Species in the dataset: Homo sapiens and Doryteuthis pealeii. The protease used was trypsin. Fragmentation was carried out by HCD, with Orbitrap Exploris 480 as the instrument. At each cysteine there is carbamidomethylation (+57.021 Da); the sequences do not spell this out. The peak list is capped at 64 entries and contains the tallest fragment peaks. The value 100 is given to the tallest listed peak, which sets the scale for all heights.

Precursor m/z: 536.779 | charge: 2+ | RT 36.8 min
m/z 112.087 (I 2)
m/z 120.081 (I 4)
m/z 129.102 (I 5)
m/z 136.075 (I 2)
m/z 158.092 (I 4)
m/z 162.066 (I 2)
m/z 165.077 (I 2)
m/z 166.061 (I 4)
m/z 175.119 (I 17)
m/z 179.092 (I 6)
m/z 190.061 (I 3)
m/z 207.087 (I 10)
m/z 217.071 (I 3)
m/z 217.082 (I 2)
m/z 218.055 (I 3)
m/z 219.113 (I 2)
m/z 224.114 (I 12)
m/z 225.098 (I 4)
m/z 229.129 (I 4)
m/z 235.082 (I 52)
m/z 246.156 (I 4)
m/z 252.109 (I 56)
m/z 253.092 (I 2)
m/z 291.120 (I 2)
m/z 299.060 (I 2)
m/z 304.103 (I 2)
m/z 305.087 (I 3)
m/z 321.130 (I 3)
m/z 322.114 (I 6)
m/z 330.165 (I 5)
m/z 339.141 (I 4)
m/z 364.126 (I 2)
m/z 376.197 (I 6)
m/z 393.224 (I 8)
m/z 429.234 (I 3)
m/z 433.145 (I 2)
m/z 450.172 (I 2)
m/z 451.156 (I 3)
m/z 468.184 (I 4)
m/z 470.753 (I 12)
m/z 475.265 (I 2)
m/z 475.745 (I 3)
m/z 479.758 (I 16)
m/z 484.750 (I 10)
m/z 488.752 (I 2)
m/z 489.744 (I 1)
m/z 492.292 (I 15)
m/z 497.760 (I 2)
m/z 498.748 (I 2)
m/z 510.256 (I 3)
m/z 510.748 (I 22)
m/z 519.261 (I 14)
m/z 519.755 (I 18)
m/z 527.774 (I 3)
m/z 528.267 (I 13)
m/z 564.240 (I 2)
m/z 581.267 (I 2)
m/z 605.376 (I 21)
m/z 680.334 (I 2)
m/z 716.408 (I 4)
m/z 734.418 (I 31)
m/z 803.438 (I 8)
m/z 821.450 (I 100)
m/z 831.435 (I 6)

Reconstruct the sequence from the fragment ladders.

The 2+ precursor ion, m/z 536.779, has neutral mass 1071.543 Da.

The y-ion series, read from the C-terminus, with a start of 19.018 (water plus a proton):
y1 175.119: +156.101 = R
y2 246.156: +71.037 = A
y3 393.224: +147.068 = F
y4 492.292: +99.068 = V
y5 605.376: +113.084 = L/I
y6 734.418: +129.042 = E
y7 821.450: +87.032 = S
Final y -> MH+: 251.10 = possibly H + N

b-ion series, N-terminus onward, starting at 1.007 (a proton):
b2 252.109: +251.102 = possibly H + N
b3 339.141: +87.032 = S
b4 468.184: +129.043 = E
b5 581.267: +113.083 = L/I
b6 680.334: +99.067 = V
How far from the last b ion to MH+ minus water? 374.21 = an unread stretch

Partial sequence: [251.102]SELVFAR. Leu and Ile weigh the same, so both are written L.

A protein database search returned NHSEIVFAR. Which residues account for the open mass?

The gap of 251.102 is NH, calculated 251.102.
Whole peptide: calculated 1071.546 Da, measured 1071.543.

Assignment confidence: 0.99
Peak identities:
112.087  imm R-NH3
120.081  imm F
158.092  y1-NH3
175.119  y1
207.087  int(HS-H2O)
217.082  int(SE)
219.113  int(FA)
224.114  a2
225.098  int(HS)
229.129  y2-NH3
235.082  b2-NH3
246.156  y2
252.109  b2
321.130  b3-H2O
322.114  b3-NH3
330.165  int(SEI)
339.141  b3
376.197  y3-NH3
393.224  y3
429.234  int(SEIV)
450.172  b4-H2O
451.156  b4-NH3
468.184  b4
470.753  y8-H2O²⁺
475.265  y4-NH3
479.758  y8²⁺
492.292  y4
527.774  prec-H2O²⁺
528.267  prec-NH3²⁺
564.240  b5-NH3
581.267  b5
605.376  y5
680.334  b6
716.408  y6-H2O
734.418  y6
803.438  y7-H2O
821.450  y7